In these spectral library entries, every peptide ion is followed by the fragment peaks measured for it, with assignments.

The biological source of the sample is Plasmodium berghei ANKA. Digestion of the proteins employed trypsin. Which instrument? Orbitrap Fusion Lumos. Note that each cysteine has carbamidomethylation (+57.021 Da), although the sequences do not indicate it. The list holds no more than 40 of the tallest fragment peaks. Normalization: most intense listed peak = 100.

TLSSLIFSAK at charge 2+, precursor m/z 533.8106
mz 107.25 | height 6
mz 111.08 | height 7
mz 115.08 | height 12
mz 119.29 | height 7
mz 127.64 | height 6
mz 127.85 | height 7
mz 128.63 | height 6
mz 129.10 | height 7 | id y1-H2O
mz 133.09 | height 11
mz 139.80 | height 7
mz 144.31 | height 6
mz 164.39 | height 7
mz 167.06 | height 15
mz 171.96 | height 7
mz 181.16 | height 8
mz 185.08 | height 12
mz 187.14 | height 100 | id a2
mz 195.14 | height 9
mz 204.29 | height 8
mz 215.14 | height 37 | id b2
mz 223.13 | height 14
mz 225.04 | height 14
mz 225.70 | height 9
mz 238.24 | height 13
mz 239.10 | height 22
mz 241.14 | height 38
mz 265.14 | height 15
mz 279.12 | height 10
mz 288.16 | height 10 | id y3-NH3
mz 291.12 | height 82
mz 299.06 | height 14
mz 305.14 | height 14
mz 305.18 | height 11 | id y3
mz 401.24 | height 11 | id int LSSL
mz 452.25 | height 17 | id y4
mz 468.88 | height 10
mz 565.34 | height 21 | id y5
mz 765.45 | height 17 | id y7
mz 852.48 | height 66 | id y8
mz 868.54 | height 10
Confidence: almost certain, 99%

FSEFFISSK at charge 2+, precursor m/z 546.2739
mz 115.99 | height 5
mz 120.08 | height 100 | id imm. F
mz 129.10 | height 7 | id y1-H2O
mz 147.11 | height 12 | id y1
mz 178.22 | height 54
mz 200.14 | height 8
mz 202.30 | height 8
mz 207.11 | height 18 | id a2
mz 217.10 | height 13 | id b2-H2O
mz 224.55 | height 7
mz 228.14 | height 33
mz 234.15 | height 8 | id y2
mz 235.11 | height 9 | id b2
mz 248.71 | height 8
mz 259.52 | height 8
mz 260.20 | height 10
mz 321.18 | height 27 | id y3
mz 384.63 | height 9
mz 459.68 | height 8
mz 489.27 | height 13
mz 524.14 | height 9
mz 581.33 | height 11 | id y5
mz 602.35 | height 12
mz 649.94 | height 9
mz 716.40 | height 14
mz 728.40 | height 17 | id y6
mz 857.45 | height 14 | id y7
mz 863.47 | height 33
mz 944.48 | height 14 | id y8
mz 945.47 | height 32
mz 952.54 | height 10
mz 953.16 | height 10
mz 977.51 | height 20
Confidence: almost certain, 99%

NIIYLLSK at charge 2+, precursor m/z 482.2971
mz 109.07 | height 5
mz 117.02 | height 6
mz 123.08 | height 6
mz 136.08 | height 6 | id imm. Y
mz 139.08 | height 6
mz 141.10 | height 6
mz 155.12 | height 14
mz 175.02 | height 20
mz 183.11 | height 15
mz 193.03 | height 10
mz 199.18 | height 5
mz 200.14 | height 100 | id a2
mz 205.03 | height 11
mz 223.10 | height 8
mz 228.14 | height 22 | id b2
mz 233.03 | height 17
mz 234.15 | height 24 | id y2
mz 251.04 | height 46
mz 263.04 | height 13
mz 273.04 | height 7
mz 277.16 | height 28
mz 281.14 | height 7
mz 282.14 | height 10
mz 291.04 | height 46
mz 307.17 | height 6
mz 309.05 | height 36
mz 319.78 | height 6
mz 321.05 | height 6
mz 331.39 | height 5
mz 347.23 | height 21 | id y3
mz 349.04 | height 55
mz 367.05 | height 21
mz 390.24 | height 18 | id int IIY
mz 425.06 | height 18
mz 430.27 | height 5
mz 460.31 | height 13 | id y4
mz 464.23 | height 6
mz 623.38 | height 29 | id y5
mz 736.46 | height 42 | id y6
mz 791.22 | height 5
Confidence: almost certain, 98%